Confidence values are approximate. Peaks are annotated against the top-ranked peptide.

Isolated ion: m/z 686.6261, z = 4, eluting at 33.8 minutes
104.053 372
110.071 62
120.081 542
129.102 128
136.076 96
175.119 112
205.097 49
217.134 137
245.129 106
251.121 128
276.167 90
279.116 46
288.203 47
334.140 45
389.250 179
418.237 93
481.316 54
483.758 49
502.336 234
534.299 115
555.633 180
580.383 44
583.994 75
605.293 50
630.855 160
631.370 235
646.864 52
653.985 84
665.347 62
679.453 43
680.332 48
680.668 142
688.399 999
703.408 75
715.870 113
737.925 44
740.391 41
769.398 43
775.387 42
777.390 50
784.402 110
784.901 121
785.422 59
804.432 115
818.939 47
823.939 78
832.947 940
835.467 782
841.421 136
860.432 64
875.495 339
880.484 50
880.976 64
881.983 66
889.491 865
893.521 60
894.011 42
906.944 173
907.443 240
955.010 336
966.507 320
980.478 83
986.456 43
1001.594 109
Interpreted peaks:
104.053: imm M
110.071: imm H
120.081: imm F
175.119: y1
205.097: int. FG
251.121: int. MF-CO
276.167: y2
279.116: int. MF
334.140: int. FGE
389.250: y3
418.237: y7++
481.316: b5
483.758: y8++
502.336: y4
555.633: b17+++
580.383: b6
631.370: y5
646.864: b13++
679.453: b7
688.399: y6
703.408: b14++
737.925: b15-H2O++
804.432: b16++
823.939: b17-H2O++
832.947: b17++
835.467: y7
880.484: b18-H2O++
880.976: b18-NH3++
889.491: b18++
955.010: b19++
966.507: y8
1001.594: b10
Rank 1: KGPVVVVANHPHGLSDGIMFGELLTR (high)
Modified residues: none
Calculated monoisotopic mass: 2742.4639 Da
Error: +4.1 ppm
Share of listed intensity explained: 70%
Source protein: Phospholipid/glycerol acyltransferase (Amuc_0593, B2UPF3)
Location: 83-108
Organism: Akkermansia muciniphila
Measured neutral mass: 2742.475 Da
Order taken from the database: K1-V5, A8-H10, P11-G13, S15-D16

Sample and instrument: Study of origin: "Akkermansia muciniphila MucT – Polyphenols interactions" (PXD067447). Sample organism: Akkermansia muciniphila ATCC BAA-835. The sample: strain: MucT (ATCC BAA-835); material: cells; medium: basal medium; treatment: vehicle control; time: 21 h. Protease: trypsin. Recorded with HCD fragmentation (instrument: Orbitrap Exploris 480).